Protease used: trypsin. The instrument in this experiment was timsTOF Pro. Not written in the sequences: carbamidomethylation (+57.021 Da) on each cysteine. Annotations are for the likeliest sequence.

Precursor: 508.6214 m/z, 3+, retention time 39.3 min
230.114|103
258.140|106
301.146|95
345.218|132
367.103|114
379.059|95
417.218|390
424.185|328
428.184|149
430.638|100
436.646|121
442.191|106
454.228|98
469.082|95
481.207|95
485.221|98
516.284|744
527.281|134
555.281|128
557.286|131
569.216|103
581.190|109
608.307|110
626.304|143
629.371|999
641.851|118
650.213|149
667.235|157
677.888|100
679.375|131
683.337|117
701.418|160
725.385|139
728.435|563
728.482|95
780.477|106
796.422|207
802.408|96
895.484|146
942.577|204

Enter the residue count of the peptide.
Peptide length = 15 residues.

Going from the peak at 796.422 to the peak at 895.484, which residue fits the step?
gap=99.062; residue=valine (V); residue mass=99.068

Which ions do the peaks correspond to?
230.11 is internal QT, 417.22 is y4, 442.19 is internal PDQT, 454.23 is b5, 516.28 is y5, 629.37 is y6, 641.85 is y12^2+, 683.34 is b7, 728.44 is y7, 796.42 is b8, 895.48 is b9, 942.58 is y9

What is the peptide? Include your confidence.
GLAPDQTLVLVNGAR
ID confidence: 0.99

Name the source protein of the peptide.
TonB-dependent outer membrane receptor (CCNA_01738, A0A0H3C848), residues 103 to 117.